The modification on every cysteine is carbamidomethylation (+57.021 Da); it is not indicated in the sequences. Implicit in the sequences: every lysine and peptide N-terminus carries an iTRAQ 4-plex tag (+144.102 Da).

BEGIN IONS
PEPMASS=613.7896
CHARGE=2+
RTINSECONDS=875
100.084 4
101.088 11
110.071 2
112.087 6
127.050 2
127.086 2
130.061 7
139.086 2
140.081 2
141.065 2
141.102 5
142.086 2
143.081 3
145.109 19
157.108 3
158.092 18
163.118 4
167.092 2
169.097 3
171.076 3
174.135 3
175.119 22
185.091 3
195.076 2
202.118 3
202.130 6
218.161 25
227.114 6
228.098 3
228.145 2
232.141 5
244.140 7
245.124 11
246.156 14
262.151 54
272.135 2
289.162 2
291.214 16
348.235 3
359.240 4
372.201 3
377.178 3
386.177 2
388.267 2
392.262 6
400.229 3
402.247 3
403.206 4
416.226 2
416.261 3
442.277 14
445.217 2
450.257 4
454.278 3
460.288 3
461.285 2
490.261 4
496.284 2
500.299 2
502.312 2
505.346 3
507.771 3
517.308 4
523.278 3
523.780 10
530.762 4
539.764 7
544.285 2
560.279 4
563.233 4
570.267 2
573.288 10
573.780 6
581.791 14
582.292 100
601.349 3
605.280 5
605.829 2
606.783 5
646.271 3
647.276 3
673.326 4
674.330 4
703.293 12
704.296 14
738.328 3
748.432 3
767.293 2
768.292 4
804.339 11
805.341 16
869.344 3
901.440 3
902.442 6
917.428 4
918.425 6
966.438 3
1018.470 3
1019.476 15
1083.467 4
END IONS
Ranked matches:
1. TITGM[+15.9949]CNNR, probability 99%
Precursor mass error: -1.5 ppm | Matched intensity: 29% | Bond coverage: 8 of 8 | Source protein: Myeloperoxidase (MPO, P05164) | Location: 175-183 | Protein's organism: Homo sapiens
Fragment assignments:
  218.161 a1
  175.119 y1
  145.109 whole tag
  158.092 y1-NH3
  581.791 p-CH4SO(2+)
  442.277 b3-H2O
  246.156 b1
  703.293 y6-CH4SO
  804.339 y7-CH4SO
  112.087 imm R-NH3
  605.280 p-NH3(2+)
  563.233 y4
  403.206 y3
  359.240 b2
  917.428 y8-CH4SO
  517.308 b4
  157.108 y1-H2O
  646.271 y5-CH4SO
  460.288 b3
  272.135 y2-NH3
  767.293 y6
  386.177 y3-NH3
  289.162 y2

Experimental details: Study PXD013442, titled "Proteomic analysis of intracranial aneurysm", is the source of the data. Source organism: Homo sapiens. Pooled tissue disrupted in liquid nitrogen, lysed in 0.5% SDS/100 mM TEAB, BCA assay; serum pooled and depleted with MARS-14 column; iTRAQ labelling; LC-MS/MS on LTQ Orbitrap. Recorded for this sample: material: brain vessel tissue; groups in itraq mix: control and three intracranial aneurysm subgroups (pooled). Peptides were generated by digestion with trypsin. How were the spectra acquired? On LTQ Orbitrap, using HCD.